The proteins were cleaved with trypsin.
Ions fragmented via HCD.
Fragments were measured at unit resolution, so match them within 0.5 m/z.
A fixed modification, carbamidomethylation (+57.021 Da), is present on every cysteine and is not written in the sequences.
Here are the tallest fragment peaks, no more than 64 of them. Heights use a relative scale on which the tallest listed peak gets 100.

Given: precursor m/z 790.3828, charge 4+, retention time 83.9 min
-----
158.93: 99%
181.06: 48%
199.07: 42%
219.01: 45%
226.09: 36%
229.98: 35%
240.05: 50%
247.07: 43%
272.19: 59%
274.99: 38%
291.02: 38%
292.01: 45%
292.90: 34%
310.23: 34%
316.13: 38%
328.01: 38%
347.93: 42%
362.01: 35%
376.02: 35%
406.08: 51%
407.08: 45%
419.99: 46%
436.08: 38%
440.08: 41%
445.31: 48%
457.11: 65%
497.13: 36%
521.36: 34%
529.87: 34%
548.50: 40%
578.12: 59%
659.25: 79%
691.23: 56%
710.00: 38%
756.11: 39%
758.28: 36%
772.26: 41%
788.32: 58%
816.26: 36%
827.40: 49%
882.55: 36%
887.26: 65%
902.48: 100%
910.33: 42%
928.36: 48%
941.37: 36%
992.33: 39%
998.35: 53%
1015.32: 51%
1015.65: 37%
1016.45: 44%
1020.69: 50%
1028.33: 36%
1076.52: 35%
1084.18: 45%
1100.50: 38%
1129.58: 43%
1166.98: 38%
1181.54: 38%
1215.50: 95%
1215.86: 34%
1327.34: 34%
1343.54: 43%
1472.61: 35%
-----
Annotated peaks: y2 +PR 272.19, y4 +GK 457.11, y6 +SD 659.25, y7 +E 788.32, y8 +N 902.48, y9 +L 1015.32, y11 +SL 1215.50, y12 +Q 1343.54, y15++ +EYQ 882.55, y17++ +YL 1020.69, b2 +FV 247.07, b3 +D 362.01, b5 +TD 578.12, b6 +I 691.23, a2 219.01, imm W 158.93
Potential peptides:
* FVDTDIWNQYLEYQQSLLNESDGKPR | 99%
Mods: none | Chemical formula: C141H208N36O47 | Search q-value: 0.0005 | Observed mass: 3157.502 Da | Stretches of unproven order: F1-V2, T4-D5, W7-Q9, Y10-L11, E12-Q14, S16-L17, S21-D22, G23-K24, P25-R26